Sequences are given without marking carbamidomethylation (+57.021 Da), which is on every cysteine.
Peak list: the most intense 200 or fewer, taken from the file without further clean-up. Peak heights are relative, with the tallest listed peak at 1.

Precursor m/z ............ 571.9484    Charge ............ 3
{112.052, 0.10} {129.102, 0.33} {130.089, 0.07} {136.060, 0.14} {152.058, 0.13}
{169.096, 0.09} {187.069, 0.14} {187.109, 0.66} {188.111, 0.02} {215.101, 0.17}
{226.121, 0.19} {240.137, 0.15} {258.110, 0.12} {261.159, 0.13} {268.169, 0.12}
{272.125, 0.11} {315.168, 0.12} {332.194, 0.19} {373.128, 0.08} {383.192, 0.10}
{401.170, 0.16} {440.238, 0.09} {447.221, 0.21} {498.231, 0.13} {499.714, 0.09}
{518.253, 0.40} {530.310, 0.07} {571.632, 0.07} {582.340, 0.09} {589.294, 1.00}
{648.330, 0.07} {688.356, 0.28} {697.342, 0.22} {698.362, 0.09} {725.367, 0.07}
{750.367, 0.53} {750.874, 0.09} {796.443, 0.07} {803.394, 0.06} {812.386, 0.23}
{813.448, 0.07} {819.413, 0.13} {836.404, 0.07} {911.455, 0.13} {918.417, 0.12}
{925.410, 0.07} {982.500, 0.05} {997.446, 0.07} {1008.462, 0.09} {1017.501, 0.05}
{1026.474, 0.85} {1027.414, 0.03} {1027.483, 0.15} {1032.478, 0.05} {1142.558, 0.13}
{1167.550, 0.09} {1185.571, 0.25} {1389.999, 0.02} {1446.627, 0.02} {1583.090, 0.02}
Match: DVGEKPAVDDVAADANK
Estimated confidence: very strong
Formula: C71H116N20O29; Precursor mass error: +1.0 ppm; Intensity explained: 73%; Cleavages seen: 13 of 16; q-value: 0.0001
What each peak is:
261.159: y2
332.194: y3
447.221: y4
518.253: y5
589.294: y6
688.356: y7
803.394: y8
918.417: y9
1017.501: y10
1185.571: y12
750.367: y15²⁺
215.101: b2
272.125: b3
401.170: b4
697.342: b7
911.455: b9
1026.474: b10
129.102: y1-H2O
130.089: y1-NH3
315.168: y3-NH3
1167.550: y12-H2O
648.330: y13-H2O²⁺
1008.462: b10-H2O
187.109: a2
169.096: internal PA
187.069: internal GE
258.110: internal AAD
383.192: internal PAVD
188.111: a2+i
750.874: y15²⁺+i
1027.483: b10+i

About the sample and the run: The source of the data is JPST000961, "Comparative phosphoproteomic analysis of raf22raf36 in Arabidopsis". organism=Arabidopsis thaliana. Protease used: trypsin. Mass spectrometer: TripleTOF 5600.